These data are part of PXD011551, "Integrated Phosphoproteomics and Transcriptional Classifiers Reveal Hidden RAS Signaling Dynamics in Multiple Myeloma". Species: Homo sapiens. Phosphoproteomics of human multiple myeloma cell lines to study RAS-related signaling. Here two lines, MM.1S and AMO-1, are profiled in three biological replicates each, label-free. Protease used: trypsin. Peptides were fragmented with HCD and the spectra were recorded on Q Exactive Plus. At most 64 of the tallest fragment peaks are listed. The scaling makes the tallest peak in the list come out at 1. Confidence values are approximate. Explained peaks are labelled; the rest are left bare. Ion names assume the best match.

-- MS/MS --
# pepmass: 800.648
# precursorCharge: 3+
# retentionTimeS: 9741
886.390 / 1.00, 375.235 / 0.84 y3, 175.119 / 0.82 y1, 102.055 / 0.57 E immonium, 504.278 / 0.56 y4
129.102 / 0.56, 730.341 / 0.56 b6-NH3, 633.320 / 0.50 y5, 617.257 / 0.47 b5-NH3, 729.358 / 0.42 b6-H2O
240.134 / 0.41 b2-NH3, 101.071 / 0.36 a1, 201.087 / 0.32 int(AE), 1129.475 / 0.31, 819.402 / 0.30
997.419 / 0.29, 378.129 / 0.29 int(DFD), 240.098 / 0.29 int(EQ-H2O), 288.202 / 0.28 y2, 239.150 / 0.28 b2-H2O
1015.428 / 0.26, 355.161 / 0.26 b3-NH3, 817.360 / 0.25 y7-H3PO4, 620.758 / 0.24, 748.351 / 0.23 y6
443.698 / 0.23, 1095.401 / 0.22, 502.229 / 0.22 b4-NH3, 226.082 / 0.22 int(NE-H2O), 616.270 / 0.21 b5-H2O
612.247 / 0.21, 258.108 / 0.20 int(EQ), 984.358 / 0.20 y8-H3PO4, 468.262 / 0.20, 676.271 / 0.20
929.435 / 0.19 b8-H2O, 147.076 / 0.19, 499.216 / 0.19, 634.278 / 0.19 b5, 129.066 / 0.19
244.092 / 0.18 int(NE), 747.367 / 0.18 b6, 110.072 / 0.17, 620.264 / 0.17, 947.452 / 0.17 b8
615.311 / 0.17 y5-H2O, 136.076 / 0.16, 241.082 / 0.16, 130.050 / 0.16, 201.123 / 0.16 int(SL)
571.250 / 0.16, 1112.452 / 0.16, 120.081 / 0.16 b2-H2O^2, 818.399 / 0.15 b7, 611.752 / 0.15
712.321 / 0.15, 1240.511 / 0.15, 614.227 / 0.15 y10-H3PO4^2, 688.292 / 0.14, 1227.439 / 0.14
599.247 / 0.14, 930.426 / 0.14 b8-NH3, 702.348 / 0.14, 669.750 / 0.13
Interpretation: QKDFDIAEQNES(+79.97)S(+79.97)DEESLR, 99%
Modified residues: phosphorylation on S12 and phosphorylation on S13
Cleavages seen: 10 of 18